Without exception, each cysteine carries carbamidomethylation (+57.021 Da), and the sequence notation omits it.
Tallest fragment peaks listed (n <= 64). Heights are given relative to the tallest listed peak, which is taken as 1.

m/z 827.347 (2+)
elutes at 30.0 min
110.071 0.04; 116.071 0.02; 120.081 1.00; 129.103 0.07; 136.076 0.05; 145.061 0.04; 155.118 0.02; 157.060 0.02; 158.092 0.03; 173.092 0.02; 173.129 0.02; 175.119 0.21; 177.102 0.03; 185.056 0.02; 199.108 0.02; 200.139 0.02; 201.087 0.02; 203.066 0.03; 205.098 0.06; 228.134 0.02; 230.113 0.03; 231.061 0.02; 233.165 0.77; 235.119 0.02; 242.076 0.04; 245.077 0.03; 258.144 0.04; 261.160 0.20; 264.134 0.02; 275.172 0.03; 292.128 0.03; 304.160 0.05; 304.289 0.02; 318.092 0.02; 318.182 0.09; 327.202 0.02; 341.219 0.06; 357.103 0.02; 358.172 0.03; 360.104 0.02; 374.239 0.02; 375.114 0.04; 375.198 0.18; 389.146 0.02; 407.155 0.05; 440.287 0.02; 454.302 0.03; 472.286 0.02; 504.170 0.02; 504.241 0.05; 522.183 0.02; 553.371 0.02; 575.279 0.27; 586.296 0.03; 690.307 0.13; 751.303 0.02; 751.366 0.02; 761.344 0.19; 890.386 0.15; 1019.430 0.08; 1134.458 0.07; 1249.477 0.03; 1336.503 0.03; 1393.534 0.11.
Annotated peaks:
120.081 Imm-F
145.061 internal-GS
158.092 y(1)-NH3
173.092 internal-EA-CO
175.119 y(1)
177.102 internal-FG-CO
185.056 internal-SD-H2O
201.087 internal-EA
203.066 internal-SD
205.098 internal-FG
231.061 internal-DD
233.165 a(2)
245.077 internal-DE
261.160 b(2)
292.128 internal-FGS
304.160 y(2)
318.092 internal-SDD
318.182 b(3)
358.172 y(3)-NH3
360.104 internal-DDE
375.114 internal-GSDD
375.198 y(3)
407.155 internal-FGSD
504.241 y(4)
575.279 y(5)
690.307 y(6)
761.344 y(7)
890.386 y(8)
1019.430 y(9)
1134.458 y(10)
1249.477 y(11)
1336.503 y(12)
1393.534 y(13)
Ranked matches:
  LFGSDDEEADAEAER (prob. 0.99)
PTMs: none | Chemical formula: C67H100N18O31 | Theoretical neutral mass: 1652.6802 Da | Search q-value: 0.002 | Observed mass: 1652.679 Da | Termini: one end was not made by the enzyme

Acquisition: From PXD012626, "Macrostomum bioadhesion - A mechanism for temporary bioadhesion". The sample was sourced from Macrostomum lignano. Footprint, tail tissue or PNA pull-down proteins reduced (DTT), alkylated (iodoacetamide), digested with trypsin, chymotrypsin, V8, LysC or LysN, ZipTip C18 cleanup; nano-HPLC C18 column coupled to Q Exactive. Conditions of this sample: strain: DV1. Proteolytic enzyme: trypsin. Spectra from Q Exactive, fragmentation method HCD.